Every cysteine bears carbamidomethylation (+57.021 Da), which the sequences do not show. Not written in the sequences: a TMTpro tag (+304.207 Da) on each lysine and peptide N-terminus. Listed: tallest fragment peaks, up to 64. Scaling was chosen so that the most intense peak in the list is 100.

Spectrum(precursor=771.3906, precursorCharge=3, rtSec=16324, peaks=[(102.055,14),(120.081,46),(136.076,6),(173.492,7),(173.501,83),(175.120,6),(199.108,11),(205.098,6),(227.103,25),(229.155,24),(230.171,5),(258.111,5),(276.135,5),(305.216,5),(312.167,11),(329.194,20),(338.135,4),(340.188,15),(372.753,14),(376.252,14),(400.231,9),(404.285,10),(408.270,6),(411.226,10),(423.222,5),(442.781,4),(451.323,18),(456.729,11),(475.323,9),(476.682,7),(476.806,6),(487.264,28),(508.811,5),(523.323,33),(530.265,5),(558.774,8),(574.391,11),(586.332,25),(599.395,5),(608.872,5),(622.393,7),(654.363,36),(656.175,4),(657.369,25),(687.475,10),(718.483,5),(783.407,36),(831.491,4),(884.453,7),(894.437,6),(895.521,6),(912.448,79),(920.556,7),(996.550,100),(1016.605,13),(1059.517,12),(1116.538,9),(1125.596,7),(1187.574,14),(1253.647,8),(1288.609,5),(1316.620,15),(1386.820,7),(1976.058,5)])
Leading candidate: AFMEEFGAEPELAVSAPGR [near certain, 99%]
Monoisotopic mass: 2311.1479 Da; Error: +0.9 ppm; Matched intensity: 66%; Cleavages seen: 15 of 18; From protein: Galactokinase (Galk1, Q9R0N0); Protein's organism: Mus musculus; Observed mass: 2311.150 Da
Fragment assignments:
102.06,E immonium
120.08,F immonium
175.12,y1
199.11,int. EP-CO
205.10,int. FG
227.10,int. EP
258.11,int. GAE
276.14,int. FGA
305.22,intact tag
312.17,y3-NH3
329.19,y3
340.19,int. PEL
376.25,b1
400.23,y4
411.23,int. PELA
487.26,y5
523.32,b2
586.33,y6
654.36,b3
657.37,y7
783.41,b4
884.45,a5
894.44,b5-H2O
912.45,b5
996.55,y10
1059.52,b6
1116.54,b7
1125.60,y11
1187.57,b8
1253.65,y13
1316.62,b9

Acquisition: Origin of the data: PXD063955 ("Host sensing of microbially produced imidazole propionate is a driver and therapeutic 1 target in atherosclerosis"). The specimen is from Mus musculus. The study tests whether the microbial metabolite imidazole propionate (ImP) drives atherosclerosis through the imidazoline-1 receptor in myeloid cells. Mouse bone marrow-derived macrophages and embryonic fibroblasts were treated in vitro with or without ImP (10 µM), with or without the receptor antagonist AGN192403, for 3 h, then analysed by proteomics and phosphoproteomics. The protease used was trypsin. For these measurements the instrument was Orbitrap Fusion and fragmentation was done by HCD.